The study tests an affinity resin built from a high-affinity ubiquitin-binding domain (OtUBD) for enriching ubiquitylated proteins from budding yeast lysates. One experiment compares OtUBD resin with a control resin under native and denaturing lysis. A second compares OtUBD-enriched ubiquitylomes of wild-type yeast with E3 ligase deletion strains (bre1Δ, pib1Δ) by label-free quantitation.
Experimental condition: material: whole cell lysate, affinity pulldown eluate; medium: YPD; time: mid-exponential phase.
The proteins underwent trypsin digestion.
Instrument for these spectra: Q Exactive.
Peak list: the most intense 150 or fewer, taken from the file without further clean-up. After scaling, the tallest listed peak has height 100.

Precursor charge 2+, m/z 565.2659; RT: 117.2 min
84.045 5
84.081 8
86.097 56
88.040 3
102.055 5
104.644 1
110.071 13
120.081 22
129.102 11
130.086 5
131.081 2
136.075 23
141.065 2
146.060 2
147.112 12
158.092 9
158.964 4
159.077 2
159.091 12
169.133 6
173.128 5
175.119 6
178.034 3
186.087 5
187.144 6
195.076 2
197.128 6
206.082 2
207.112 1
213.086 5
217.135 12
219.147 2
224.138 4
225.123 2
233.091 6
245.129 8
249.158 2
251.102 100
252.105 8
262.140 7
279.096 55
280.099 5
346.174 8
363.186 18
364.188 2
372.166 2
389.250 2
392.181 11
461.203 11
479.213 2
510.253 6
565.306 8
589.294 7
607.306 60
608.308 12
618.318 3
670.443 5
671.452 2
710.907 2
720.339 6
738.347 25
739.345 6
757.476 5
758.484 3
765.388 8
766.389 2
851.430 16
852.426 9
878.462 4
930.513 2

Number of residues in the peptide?
9 residues.

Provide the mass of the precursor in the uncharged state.
A neutral mass of 1128.517 Da follows from (m/z − 1.00728) × 2.

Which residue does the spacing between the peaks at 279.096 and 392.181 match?
A gap of 113.085 fits leucine or isoleucine (L/I), residue mass 113.084.

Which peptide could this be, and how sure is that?
DYLMPFTDK (0.99)

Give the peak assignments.
a2 = 251.102; y5 = 607.306; imm L/I = 86.097; b2 = 279.096; y6 = 738.347; imm Y = 136.075; imm F = 120.081; y3 = 363.186; y7 = 851.430; int. LM-CO = 217.135; y1 = 147.112; y5 isotope = 608.308; b3 = 392.181; y1-H2O = 129.102; int. PFTD = 461.203; y7 isotope = 852.426; imm K-NH3 = 84.081; int. LM = 245.129; a2 isotope = 252.105; int. PFT = 346.174; y2 = 262.140; y5-H2O = 589.294; y4 = 510.253; y6 isotope = 739.345; y6-H2O = 720.339; b2 isotope = 280.099; y1-NH3 = 130.086; a1 = 88.040; y3 isotope = 364.188

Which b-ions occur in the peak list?
b2 and b3.

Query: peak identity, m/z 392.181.
Ion: b3. m/z: 392.181. Corresponds to the first 3 residues (DYL), charge 1+.